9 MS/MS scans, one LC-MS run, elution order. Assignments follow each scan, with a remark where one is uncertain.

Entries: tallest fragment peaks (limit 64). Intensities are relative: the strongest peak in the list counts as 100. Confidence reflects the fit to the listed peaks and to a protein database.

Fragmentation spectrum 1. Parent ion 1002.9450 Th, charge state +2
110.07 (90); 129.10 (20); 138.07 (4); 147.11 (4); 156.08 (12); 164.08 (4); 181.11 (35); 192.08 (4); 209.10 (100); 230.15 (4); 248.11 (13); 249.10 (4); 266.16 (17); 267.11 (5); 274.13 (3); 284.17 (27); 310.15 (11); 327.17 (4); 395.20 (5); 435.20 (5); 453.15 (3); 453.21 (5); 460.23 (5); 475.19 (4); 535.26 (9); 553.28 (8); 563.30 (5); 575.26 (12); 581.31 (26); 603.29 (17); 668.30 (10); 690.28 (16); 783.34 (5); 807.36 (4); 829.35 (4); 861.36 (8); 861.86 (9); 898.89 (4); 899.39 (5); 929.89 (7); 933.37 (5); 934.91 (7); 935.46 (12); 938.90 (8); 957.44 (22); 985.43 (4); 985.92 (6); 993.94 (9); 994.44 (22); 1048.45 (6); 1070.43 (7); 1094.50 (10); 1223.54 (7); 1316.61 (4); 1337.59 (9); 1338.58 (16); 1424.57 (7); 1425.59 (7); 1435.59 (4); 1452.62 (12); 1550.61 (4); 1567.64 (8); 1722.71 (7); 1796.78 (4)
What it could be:
1. HATKDDNEHPQEPAEHK with a sodium ion in place of a proton (+21.982 Da) (unlocalised)	good, 90%
Interpreted peaks: y1+ +K at 147.11, y2+ +H at 284.17, y3+ +E[Cation:Na] at 435.20, y5+ +PA at 603.29, y8+ +PQE at 957.44, y9+ +H at 1094.50, y10+ +E at 1223.54, y11+ +N at 1337.59, y12+ +D at 1452.62, y13+ +D at 1567.64, y15+ +TK at 1796.78, y15++ at 898.89, b2+ +HA at 209.10, b3+ +T at 310.15, b5+ +KD at 553.28, b6+ +D at 668.30, b9+ +NEH at 1048.45, b15++ at 861.36, b16++ +H at 929.89, y1-H2O+ at 129.10, y2-H2O+ at 266.16, y12-NH3+ at 1435.59, y13-NH3+ at 1550.61, b5-H2O+ at 535.26, a2+ at 181.11, p-H2O++ at 993.94, p-NH3++ at 994.44, internal TK at 230.15, internal EH-H2O at 249.10, internal EH at 267.11, H immonium at 110.07, b15++ isotope at 861.86, y15++ isotope at 899.39

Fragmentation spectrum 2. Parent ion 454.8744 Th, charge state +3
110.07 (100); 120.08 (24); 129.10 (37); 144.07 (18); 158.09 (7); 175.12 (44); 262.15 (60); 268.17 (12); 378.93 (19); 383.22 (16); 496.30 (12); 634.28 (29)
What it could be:
1. KFGDSGHGAEDSR	good, 90%
Calculated monoisotopic mass: 1361.5960 Da
Species: Equus caballus
Interpreted peaks: y1+ +R at 175.12, y2+ +S at 262.15, y6+ at 634.28, y1-NH3+ at 158.09, H immonium at 110.07, F immonium at 120.08

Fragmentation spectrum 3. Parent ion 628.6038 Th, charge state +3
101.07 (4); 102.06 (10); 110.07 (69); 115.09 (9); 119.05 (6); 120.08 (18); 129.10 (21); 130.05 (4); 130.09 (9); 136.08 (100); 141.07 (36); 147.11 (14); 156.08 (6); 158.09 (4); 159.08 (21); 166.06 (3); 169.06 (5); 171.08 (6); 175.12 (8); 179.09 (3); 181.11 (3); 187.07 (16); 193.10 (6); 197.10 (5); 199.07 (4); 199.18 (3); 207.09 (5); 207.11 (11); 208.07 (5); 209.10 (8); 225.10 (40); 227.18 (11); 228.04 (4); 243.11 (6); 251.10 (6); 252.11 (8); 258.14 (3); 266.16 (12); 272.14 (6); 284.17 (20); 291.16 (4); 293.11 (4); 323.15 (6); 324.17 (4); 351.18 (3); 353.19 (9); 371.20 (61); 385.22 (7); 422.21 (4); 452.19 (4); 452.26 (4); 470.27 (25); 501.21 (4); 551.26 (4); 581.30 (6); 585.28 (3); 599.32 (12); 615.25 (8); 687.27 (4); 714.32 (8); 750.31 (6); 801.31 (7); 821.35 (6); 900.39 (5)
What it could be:
1. ADYEAHNVYAC[Trioxidation]EVSHK	good, 90%
Calculated monoisotopic mass: 1882.7792 Da
Interpreted peaks: y1+ +K at 147.11, y2+ +H at 284.17, y3+ +S at 371.20, y4+ +V at 470.27, y5+ +E at 599.32, y6+ +C[Trioxidation] at 750.31, y7+ +A at 821.35, b2+ +AD at 187.07, b6+ at 687.27, b7+ +N at 801.31, b8+ +V at 900.39, y1-H2O+ at 129.10, y1-NH3+ at 130.09, y2-H2O+ at 266.16, y3-H2O+ at 353.19, y4-H2O+ at 452.26, y5-H2O+ at 581.30, y5-H2O++ at 291.16, b2-H2O+ at 169.06, a2+ at 159.08, internal AH-CO at 181.11, internal SH-CO at 197.10, internal SH-H2O at 207.09, internal AH at 209.10, internal SH at 225.10, internal HN at 252.11, internal YE at 293.11, internal AHN at 323.15, internal VSH at 324.17, internal HNV at 351.18, internal AHNV at 422.21, internal EAHN at 452.19, internal YEAH at 501.21, E immonium at 102.06, H immonium at 110.07, Y immonium at 136.08

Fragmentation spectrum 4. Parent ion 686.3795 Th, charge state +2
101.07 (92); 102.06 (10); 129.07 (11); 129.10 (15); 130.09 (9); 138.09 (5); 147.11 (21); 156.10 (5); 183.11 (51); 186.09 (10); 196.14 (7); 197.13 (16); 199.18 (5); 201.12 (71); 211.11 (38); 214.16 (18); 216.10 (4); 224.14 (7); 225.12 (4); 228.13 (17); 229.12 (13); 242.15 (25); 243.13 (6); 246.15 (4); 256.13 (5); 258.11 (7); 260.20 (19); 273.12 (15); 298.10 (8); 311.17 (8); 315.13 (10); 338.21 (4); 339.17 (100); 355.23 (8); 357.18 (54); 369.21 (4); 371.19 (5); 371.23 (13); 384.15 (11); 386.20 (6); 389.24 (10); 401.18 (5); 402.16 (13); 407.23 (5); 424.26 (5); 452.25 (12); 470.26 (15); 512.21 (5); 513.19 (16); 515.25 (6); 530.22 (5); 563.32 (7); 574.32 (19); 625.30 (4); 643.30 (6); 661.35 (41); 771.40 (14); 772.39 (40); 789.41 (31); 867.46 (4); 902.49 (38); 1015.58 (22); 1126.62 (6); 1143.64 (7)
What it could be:
1. EVQLIQSGQELK	fair, 75%
Interpreted peaks: y1+ +K at 147.11, y2+ +L at 260.20, y3+ +E at 389.24, y5+ +GQ at 574.32, y6+ +S at 661.35, y7+ +Q at 789.41, y8+ +I at 902.49, y9+ +L at 1015.58, y10+ +Q at 1143.64, b2+ +EV at 229.12, b3+ +Q at 357.18, b4+ +L at 470.26, y1-H2O+ at 129.10, y1-NH3+ at 130.09, y3-H2O+ at 371.23, y7-H2O+ at 771.40, y7-NH3+ at 772.39, y7-H2O++ at 386.20, y10-NH3+ at 1126.62, y10-H2O++ at 563.32, b2-H2O+ at 211.11, b3-H2O+ at 339.17, b4-H2O+ at 452.25, a1+ at 102.06, a2+ at 201.12, internal GQ at 186.09, internal QL-CO at 214.16, internal QS at 216.10, internal EL-H2O at 225.12, internal VQ at 228.13, internal QL at 242.15, internal EL at 243.13, internal QE at 258.11, internal QSG at 273.12, internal GQE at 315.13, internal QLI at 355.23, internal QEL at 371.19, internal QSGQ at 401.18, internal SGQE at 402.16, Q immonium at 101.07

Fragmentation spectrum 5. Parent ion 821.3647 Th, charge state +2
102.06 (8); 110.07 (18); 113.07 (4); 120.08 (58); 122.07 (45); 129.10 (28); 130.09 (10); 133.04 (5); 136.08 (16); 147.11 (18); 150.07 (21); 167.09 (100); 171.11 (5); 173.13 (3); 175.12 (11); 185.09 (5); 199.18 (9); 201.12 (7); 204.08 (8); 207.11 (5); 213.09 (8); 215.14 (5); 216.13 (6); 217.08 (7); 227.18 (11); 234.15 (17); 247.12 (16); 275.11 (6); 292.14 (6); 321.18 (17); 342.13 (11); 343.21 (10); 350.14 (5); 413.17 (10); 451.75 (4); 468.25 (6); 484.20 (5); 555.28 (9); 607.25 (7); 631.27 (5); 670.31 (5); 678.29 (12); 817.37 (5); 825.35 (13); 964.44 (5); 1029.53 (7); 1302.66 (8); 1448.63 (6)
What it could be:
1. H[Carbamidomethyl]PDEAAFFDSFSSK	tentative, 45%
2. [Carbamidomethyl]-HPDEAAFFDSFSSK	speculative, 25%
The doubt is over which residue is modified.
Interpreted peaks (first sequence): y1+ +K at 147.11, y2+ +S at 234.15, y3+ +S at 321.18, y4+ +F at 468.25, y5+ +S at 555.28, y6+ +D at 670.31, y7+ +F at 817.37, y8+ +F at 964.44, b2+ +H[Carbamidomethyl]P at 292.14, b5+ +DEA at 607.25, b6+ +A at 678.29, b7+ +F at 825.35, y1-H2O+ at 129.10, y1-NH3+ at 130.09, y2-H2O+ at 216.13, a1+ at 167.09, internal PD-CO at 185.09, internal PD at 213.09, internal PDE at 342.13, internal FDS at 350.14, internal PDEA at 413.17, internal PDEAA at 484.20, internal PDEAAF at 631.27, E immonium at 102.06, H immonium at 110.07, F immonium at 120.08

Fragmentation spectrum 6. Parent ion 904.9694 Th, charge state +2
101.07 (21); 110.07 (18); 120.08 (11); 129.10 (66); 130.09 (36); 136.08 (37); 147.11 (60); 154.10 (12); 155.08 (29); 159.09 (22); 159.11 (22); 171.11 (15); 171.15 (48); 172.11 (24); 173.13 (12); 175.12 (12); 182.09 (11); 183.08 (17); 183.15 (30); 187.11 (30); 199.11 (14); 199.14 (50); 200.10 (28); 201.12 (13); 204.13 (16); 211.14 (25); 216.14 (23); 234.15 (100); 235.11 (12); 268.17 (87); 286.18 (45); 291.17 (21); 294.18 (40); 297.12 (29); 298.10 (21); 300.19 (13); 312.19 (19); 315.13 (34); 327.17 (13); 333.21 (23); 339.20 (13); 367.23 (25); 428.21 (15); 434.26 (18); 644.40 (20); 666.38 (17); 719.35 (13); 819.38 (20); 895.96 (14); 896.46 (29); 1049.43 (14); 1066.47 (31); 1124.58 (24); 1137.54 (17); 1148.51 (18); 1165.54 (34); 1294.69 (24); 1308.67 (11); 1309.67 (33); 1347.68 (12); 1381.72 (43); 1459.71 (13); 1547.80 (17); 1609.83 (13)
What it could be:
1. QADLSGITEEVPLTVSK and a sodium ion in place of a proton (+21.982 Da), position not fixed by the fragments	good, 90%
Interpreted peaks: y1+ +K at 147.11, y2+ +S at 234.15, y3+ +V at 333.21, y4+ +T at 434.26, y6+ +PL at 644.40, y10+ at 1124.58, y12+ +GI at 1294.69, y13+ +S at 1381.72, y15+ +DL at 1609.83, b2+ +QA at 200.10, b3+ +D at 315.13, b4+ +L at 428.21, b10+ at 1066.47, b11+ +V at 1165.54, y1-H2O+ at 129.10, y1-NH3+ at 130.09, y2-H2O+ at 216.14, b2-H2O+ at 182.09, b2-NH3+ at 183.08, b3-H2O+ at 297.12, b3-NH3+ at 298.10, b10-NH3+ at 1049.43, b11-NH3+ at 1148.51, a1+ at 101.07, a2+ at 172.11, a11+ at 1137.54, p-H2O++ at 895.96, p-NH3++ at 896.46, internal VS-CO at 159.11, internal GI at 171.11, internal LS-CO at 173.13, internal PL-CO at 183.15, internal VS at 187.11, internal LS at 201.12, internal PL at 211.14, internal PLT-H2O at 294.18, internal PLT at 312.19

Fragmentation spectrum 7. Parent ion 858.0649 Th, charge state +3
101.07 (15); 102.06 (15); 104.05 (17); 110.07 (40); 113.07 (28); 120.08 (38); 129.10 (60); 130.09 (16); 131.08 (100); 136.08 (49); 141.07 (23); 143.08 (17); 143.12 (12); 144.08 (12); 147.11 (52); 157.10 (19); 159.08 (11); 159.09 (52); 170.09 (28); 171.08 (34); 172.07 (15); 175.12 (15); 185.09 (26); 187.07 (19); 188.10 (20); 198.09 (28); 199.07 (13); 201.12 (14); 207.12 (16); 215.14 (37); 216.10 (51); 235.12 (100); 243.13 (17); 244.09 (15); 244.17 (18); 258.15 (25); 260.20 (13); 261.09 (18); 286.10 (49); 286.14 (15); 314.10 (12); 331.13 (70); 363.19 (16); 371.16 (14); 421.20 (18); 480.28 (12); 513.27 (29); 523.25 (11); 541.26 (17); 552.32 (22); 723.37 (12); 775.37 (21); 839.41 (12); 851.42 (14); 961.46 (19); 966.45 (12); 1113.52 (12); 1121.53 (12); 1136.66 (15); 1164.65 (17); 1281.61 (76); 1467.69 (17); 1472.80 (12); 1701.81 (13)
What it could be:
1. [Carbamidomethyl]-TGDPSGEGLPHWPAFDQNEGYLK	good, 90%
Calculated monoisotopic mass: 2571.1666 Da
Species: Equus caballus
Interpreted peaks: y1+ +K at 147.11, y2+ +L at 260.20, y4+ +GY at 480.28, y6+ +NE at 723.37, y8+ +DQ at 966.45, y9+ +F at 1113.52, y11+ +PA at 1281.61, y12+ +W at 1467.69, y14+ +PH at 1701.81, y20++ at 1121.53, b1+ +[Carbamidomethyl]-T at 159.08, b2+ +G at 216.10, b3+ +D at 331.13, y1-H2O+ at 129.10, y1-NH3+ at 130.09, b2-H2O+ at 198.09, a1+ at 131.08, a2+ at 188.10, internal PS-CO at 157.10, internal PS at 185.09, internal GE at 187.07, internal PH-CO at 207.12, internal PH at 235.12, internal DQ at 244.09, internal PSGE at 371.16, internal PHW at 421.20, internal PSGEGL at 541.26, Q immonium at 101.07, E immonium at 102.06, H immonium at 110.07, F immonium at 120.08, Y immonium at 136.08, W immonium at 159.09

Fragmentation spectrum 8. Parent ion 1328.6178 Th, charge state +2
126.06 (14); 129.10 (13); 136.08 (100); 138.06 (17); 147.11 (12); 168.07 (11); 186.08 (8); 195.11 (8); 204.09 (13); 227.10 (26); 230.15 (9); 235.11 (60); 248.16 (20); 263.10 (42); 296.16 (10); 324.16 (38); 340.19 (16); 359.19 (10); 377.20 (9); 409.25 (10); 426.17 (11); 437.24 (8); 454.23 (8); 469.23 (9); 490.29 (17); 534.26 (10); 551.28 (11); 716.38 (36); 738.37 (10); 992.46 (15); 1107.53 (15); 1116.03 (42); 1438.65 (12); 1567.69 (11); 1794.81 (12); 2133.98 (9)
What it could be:
1. DFYPPEINIEWQSNGQPELETK + a sodium ion in place of a proton (+21.982 Da) (site open)	good, 90%
Interpreted peaks: y1+ +K at 147.11, y2+ +T at 248.16, y3+ +E at 377.20, y4+ +L at 490.29, y6+ +PE[Cation:Na] at 738.37, y12+ at 1438.65, y13+ +E at 1567.69, y19++ at 1116.03, b2+ +DF at 263.10, b3+ +Y at 426.17, y1-H2O+ at 129.10, y2-H2O+ at 230.15, y3-H2O+ at 359.19, y19-NH3++ at 1107.53, a2+ at 235.11, internal PP at 195.11, internal PE at 227.10, internal PPE at 324.16, internal PEI at 340.19, internal PPEI at 437.24, internal PEIN at 454.23, internal PPEIN at 551.28, Y immonium at 136.08

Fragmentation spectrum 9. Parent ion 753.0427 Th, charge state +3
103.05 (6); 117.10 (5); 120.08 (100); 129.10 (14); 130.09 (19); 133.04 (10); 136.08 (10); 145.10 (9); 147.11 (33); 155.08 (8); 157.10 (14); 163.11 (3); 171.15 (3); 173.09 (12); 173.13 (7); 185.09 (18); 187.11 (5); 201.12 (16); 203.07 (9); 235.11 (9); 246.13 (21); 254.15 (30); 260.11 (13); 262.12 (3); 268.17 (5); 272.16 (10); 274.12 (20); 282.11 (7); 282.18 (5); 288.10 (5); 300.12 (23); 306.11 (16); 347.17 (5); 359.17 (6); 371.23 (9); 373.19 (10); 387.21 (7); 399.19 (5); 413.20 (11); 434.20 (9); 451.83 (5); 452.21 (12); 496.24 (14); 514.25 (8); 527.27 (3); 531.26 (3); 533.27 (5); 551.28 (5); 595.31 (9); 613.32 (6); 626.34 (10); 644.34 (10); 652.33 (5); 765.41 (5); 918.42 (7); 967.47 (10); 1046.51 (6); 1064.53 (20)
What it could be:
1. ATVVC[Carbamidomethyl]LISDFSPSDLTVSW[Dioxidation]K	good, 90%
Calculated monoisotopic mass: 2256.0984 Da
Interpreted peaks: y1+ +K at 147.11, y3+ +SW[Dioxidation] at 452.21, y4+ +V at 551.28, y5+ +T at 652.33, y6+ +L at 765.41, y8+ +SD at 967.47, y9+ +P at 1064.53, b2+ +AT at 173.09, b3+ +V at 272.16, b4+ +V at 371.23, b5+ +C[Carbamidomethyl] at 531.26, b6+ +L at 644.34, y1-H2O+ at 129.10, y1-NH3+ at 130.09, y2-H2O+ at 347.17, y3-H2O+ at 434.20, y4-H2O+ at 533.27, y9-H2O+ at 1046.51, b2-H2O+ at 155.08, b3-H2O+ at 254.15, b6-H2O+ at 626.34, a2+ at 145.10, internal SP-CO at 157.10, internal TV-CO at 173.13, internal SP at 185.09, internal VS at 187.11, internal TV at 201.12, internal SD at 203.07, internal FS at 235.11, internal C[Carbamidomethyl]L-CO at 246.13, internal VC[Carbamidomethyl] at 260.11, internal C[Carbamidomethyl]L at 274.12, internal PSD-H2O at 282.11, internal SW[Dioxidation]-H2O at 288.10, internal PSD at 300.12, internal SW[Dioxidation] at 306.11, internal VVC[Carbamidomethyl] at 359.17, internal VC[Carbamidomethyl]L at 373.19, internal C[Carbamidomethyl]LI at 387.21, internal PSDL at 413.20, internal PSDLT at 514.25, internal PSDLTV at 613.32, F immonium at 120.08, C(cam) immonium at 133.04

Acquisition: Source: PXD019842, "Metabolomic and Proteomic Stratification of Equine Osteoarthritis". Taxonomy: Equus caballus. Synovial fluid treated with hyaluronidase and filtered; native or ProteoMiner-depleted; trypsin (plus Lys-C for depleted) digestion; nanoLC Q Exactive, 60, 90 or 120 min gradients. Sample conditions: material: synovial fluid; extract: native (no depletion). Proteolysis: trypsin. The mass spectrometer was Q Exactive.